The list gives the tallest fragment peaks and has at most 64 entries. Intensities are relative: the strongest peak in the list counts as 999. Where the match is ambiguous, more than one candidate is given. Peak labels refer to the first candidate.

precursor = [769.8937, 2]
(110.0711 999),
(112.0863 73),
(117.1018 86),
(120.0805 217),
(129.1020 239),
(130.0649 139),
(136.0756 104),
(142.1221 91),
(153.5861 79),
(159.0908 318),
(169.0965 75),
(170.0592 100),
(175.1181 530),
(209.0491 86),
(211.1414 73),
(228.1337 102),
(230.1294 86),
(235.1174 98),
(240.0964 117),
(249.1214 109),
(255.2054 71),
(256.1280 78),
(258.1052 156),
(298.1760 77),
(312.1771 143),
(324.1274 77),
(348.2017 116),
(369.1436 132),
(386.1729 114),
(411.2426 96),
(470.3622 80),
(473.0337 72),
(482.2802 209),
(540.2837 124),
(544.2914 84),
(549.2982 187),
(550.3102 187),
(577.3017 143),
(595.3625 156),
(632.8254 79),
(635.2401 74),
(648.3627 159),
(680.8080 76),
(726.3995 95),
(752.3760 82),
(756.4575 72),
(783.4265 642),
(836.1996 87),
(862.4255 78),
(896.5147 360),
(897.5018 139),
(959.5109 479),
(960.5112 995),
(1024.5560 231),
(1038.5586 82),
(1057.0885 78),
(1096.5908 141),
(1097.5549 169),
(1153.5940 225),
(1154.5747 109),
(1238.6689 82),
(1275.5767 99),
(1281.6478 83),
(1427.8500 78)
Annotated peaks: 175.1181: y1 | 312.1771: y2 | 411.2426: y3 | 482.2802: y4 | 595.3625: y5 | 726.3995: y6 | 783.4265: y7 | 896.5147: y8 | 1024.5560: y9 | 1153.5940: y10 | 577.3017: y10(2+) | 1281.6478: y11 | 386.1729: b3 | 632.8254: y11-NH3(2+) | 230.1294: a2 | 240.0964: int QE-H2O | 258.1052: int QE | 110.0711: H immonium | 112.0863: R-NH3 immonium | 159.0908: W immonium
Possible identities: {"WAQEQLGMIAVHR": "very strong, 99%"}
Modifications: none; Calculated mass: 1537.7824 Da; Matched intensity: 45%; Cleavages seen: 11 of 12; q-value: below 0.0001; Source protein: DUF3386 family protein (NITMOv2_2388, A0A0K2GCX5); Location: 75-87

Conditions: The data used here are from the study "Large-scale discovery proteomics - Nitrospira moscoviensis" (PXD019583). Sample from Nitrospira moscoviensis. Recorded for this sample: run type: fraction series; strain: M-1; genome: NZ_CP011801.1; material: cells; medium: NOB mineral salts medium with nitrite; setting: membrane bioreactor, steady state; extract: soluble protein fraction, high pH reversed-phase fractionated; fraction: high pH fraction 6. Proteolytic enzyme: trypsin. What were the spectra measured on? Q Exactive.